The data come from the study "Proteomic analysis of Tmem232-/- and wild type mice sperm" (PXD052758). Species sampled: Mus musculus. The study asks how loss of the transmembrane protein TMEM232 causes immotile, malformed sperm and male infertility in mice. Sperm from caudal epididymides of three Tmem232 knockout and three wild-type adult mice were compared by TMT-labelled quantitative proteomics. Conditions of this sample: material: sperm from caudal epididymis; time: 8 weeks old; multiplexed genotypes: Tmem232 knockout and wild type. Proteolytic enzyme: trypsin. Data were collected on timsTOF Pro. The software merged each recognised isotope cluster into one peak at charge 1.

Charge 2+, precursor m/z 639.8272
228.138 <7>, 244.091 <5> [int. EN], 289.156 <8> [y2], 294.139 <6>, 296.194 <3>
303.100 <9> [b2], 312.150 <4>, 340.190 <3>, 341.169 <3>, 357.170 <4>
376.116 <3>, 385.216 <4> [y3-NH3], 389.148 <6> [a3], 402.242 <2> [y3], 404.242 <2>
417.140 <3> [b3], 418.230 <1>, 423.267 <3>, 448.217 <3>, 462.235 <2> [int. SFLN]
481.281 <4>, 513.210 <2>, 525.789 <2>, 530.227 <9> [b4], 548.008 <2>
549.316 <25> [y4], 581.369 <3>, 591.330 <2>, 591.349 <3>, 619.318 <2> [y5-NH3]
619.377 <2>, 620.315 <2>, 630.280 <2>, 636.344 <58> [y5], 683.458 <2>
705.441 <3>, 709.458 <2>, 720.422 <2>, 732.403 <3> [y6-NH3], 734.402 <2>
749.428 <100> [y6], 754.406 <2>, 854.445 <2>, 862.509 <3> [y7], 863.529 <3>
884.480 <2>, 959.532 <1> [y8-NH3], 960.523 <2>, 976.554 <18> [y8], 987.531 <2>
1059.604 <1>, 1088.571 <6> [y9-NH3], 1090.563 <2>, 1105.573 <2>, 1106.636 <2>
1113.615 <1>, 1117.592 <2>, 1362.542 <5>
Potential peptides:
#1 (+42.01)-MENILSFLNR (very high)
Modified residues: acetylation on the N-terminus
Elemental formula: C56H91N15O17S
Precursor error: -3.1 ppm
Bonds covered: 7 of 9
Protein's organism: Mus musculus
Order not shown by the fragments: M1-E2, N9-R10